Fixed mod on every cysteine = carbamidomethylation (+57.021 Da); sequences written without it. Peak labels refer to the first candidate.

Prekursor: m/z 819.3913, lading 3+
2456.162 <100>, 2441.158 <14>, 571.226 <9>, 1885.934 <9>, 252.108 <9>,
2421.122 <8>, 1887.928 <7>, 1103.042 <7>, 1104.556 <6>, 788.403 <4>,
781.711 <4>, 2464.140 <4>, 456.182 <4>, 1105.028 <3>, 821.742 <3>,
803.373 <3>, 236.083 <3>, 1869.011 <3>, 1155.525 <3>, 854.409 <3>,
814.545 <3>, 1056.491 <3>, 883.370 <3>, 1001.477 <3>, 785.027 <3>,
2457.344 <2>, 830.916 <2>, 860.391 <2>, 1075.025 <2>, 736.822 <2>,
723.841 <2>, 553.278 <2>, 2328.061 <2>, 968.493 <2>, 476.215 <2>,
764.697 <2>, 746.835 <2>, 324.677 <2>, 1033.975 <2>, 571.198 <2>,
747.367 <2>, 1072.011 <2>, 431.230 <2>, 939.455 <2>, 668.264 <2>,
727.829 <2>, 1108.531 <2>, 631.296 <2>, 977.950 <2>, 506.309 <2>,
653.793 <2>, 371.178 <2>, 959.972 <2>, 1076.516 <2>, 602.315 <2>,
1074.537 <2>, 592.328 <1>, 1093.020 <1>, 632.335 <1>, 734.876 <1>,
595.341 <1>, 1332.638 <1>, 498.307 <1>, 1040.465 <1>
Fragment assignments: 252.108 (b2), 571.226 (b5), 592.328 (y6), 602.315 (y11++), 736.822 (b13-NH3++), 830.916 (y15++), 854.409 (y8), 883.370 (b8), 1103.042 (y20++), 1104.556 (y10), 1155.525 (b21++), 1885.934 (y17), 2456.162 (p)
Proposed peptide: NHGFDPQSPLCVHIMMSGTVTK (prob. 90%)
Mods: only the fixed ones
Chemical formula: C105H166N30O32S3
Precursor error: +3.0 ppm
Intensity explained: 54%
Protein match: Protein CREG1 (Creg1, O88668)
Location: 137-158
Taxon: Mus musculus

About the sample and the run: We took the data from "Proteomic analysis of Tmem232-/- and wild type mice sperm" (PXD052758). The sample comes from Mus musculus. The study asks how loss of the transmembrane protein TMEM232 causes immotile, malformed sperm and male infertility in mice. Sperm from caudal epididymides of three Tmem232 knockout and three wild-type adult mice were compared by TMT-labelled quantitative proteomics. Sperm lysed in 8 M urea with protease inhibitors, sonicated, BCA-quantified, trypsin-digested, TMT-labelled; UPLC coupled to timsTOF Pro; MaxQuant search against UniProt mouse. Recorded for this sample: material: sperm from caudal epididymis; time: 8 weeks old; multiplexed genotypes: Tmem232 knockout and wild type. Cleaved with trypsin. What were the spectra measured on? timsTOF Pro. Charge deconvolution was applied to those fragments whose charge was readable.